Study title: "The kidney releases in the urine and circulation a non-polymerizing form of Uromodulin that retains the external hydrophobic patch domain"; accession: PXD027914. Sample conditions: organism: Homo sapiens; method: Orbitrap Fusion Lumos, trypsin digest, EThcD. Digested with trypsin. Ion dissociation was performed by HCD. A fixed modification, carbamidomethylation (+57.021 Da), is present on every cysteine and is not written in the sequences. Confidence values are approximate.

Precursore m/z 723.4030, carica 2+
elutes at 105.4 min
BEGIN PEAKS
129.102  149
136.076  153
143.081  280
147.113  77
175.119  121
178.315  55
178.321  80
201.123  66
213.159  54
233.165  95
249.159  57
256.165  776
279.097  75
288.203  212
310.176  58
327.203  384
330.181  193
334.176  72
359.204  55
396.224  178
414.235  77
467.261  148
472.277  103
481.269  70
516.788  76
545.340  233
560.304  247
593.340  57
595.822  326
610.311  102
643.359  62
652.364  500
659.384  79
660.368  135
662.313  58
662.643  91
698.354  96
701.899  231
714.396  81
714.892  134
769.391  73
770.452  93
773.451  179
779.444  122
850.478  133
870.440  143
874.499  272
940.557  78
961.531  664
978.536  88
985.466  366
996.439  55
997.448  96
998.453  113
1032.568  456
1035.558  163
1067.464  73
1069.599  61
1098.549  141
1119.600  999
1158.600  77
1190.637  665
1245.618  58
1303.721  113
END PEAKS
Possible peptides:
* [+43.0058]-VLASASTLDKELR (85%)
Modified residues: carbamylation on the N-terminus
Molecular formula: C61H108N18O22
Calculated mass: 1444.7886 Da
Mass error: +2.0 ppm
Explained intensity: 66%
Observed mass: 1444.791 Da
Residues whose order the peaks leave open: K10-E11
Peak assignments: 143.081 (b1); 175.119 (y1); 256.165 (b2); 288.203 (y2); 327.203 (b3); 396.224 (b4-H2O); 414.235 (b4); 467.261 (b5-H2O); 481.269 (y8²⁺); 516.788 (y9²⁺); 545.340 (y4); 560.304 (y10²⁺); 595.822 (y11²⁺); 643.359 (y12-H2O²⁺); 652.364 (y12²⁺); 660.368 (y5); 714.396 (p-H2O²⁺); 714.892 (p-NH3²⁺); 773.451 (y6); 874.499 (y7); 961.531 (y8); 1032.568 (y9); 1119.600 (y10); 1158.600 (b11); 1190.637 (y11); 1303.721 (y12)